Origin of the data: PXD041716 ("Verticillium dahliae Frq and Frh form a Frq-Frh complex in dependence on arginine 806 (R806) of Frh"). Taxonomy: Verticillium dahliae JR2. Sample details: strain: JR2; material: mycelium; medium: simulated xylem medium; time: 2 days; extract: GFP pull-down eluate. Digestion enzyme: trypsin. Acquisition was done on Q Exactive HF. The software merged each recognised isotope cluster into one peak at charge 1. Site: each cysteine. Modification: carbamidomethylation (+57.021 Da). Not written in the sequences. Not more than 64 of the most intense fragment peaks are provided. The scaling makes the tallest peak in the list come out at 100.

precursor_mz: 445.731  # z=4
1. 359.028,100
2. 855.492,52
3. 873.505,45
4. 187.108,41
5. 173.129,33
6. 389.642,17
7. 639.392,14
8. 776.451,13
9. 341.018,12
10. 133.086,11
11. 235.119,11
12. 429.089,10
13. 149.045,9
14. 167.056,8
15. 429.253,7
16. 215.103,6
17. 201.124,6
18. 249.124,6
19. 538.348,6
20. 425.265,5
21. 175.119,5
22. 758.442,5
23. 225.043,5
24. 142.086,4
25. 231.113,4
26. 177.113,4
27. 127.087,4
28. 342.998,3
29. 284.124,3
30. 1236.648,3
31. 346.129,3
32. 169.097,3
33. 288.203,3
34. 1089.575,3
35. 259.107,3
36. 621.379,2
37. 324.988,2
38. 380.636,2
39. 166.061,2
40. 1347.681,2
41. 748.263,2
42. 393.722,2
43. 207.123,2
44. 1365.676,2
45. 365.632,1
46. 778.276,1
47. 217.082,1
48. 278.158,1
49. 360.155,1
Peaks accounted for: internal SI-CO at 173.129 | y1+ at 175.119 | a2+ at 187.108 | internal SI at 201.124 | internal PH-CO at 207.123 | b2+ at 215.103 | internal TD at 217.082 | internal FT-H2O at 231.113 | internal PH at 235.119 | internal FT at 249.124 | b3-H2O+ at 284.124 | y2+ at 288.203 | y3+ at 425.265 | y4+ at 538.348 | y5-H2O+ at 621.379 | y5+ at 639.392 | y6-H2O+ at 758.442 | y6+ at 776.451 | y7-H2O+ at 855.492 | y7+ at 873.505 | y9+ at 1089.575 | y10+ at 1236.648 | y11-H2O+ at 1347.681 | y11+ at 1365.676
Candidate: DVSIEFTDPHTLHIR
Confidence in the match: 99%
Modified residues: none | Monoisotopic mass: 1778.8951 Da | Share of listed intensity explained: 56% | Precursor neutral mass: 1778.895 Da | Stretches of unproven order: D1-V2, S3-I4, T7-D8